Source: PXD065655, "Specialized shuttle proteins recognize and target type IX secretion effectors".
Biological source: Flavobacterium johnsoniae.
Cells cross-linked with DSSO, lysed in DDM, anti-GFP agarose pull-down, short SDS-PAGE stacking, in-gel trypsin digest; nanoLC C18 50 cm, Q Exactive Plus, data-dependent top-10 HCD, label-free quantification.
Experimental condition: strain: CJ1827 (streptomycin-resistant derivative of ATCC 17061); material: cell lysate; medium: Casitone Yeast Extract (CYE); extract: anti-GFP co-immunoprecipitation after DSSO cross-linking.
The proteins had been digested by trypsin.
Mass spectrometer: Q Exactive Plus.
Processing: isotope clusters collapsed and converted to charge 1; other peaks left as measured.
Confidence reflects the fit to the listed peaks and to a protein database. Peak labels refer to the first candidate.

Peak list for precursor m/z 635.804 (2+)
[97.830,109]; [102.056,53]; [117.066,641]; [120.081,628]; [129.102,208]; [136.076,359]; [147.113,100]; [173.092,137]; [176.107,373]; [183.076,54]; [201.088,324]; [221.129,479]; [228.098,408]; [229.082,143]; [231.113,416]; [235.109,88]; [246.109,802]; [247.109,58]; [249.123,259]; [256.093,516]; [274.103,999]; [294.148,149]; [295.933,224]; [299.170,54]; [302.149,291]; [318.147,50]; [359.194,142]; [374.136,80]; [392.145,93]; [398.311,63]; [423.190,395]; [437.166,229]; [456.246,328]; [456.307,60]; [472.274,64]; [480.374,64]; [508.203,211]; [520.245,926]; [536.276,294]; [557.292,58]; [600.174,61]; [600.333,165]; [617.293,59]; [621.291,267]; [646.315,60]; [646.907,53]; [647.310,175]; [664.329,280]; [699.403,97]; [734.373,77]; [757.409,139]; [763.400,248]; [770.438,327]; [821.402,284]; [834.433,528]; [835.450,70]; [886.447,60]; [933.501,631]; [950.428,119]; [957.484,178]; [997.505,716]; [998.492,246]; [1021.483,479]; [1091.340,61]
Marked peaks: y1 +K at 147.113, y3 +M[+15.9949]E at 423.190, y4 +L at 536.276, y5 +Q at 664.329, y6 +V at 763.400, y7 +A at 834.433, y8 +Y at 997.505, b2 +[+57.0215]-SE at 274.103, b3 +Y at 437.166, b4 +A at 508.203, y1-H2O at 129.102, y3-CH4SO at 359.194, y4-CH4SO at 472.274, y5-CH4SO at 600.333, y5-H2O at 646.315, y5-NH3 at 647.310, y6-CH4SO at 699.403, y7-CH4SO at 770.438, y8-CH4SO at 933.501, b2-H2O at 256.093, a1 at 117.066, a2 at 246.109, int YA at 235.109, int AVQ at 299.170, Imm-E at 102.056, Imm-Y at 136.076
Suggested sequence: [+57.0215]-SEYAVQLM[+15.9949]EK
Certainty: 50%
Lower-ranked matches: SE[+57.0215]YAVQLM[+15.9949]EK [25%]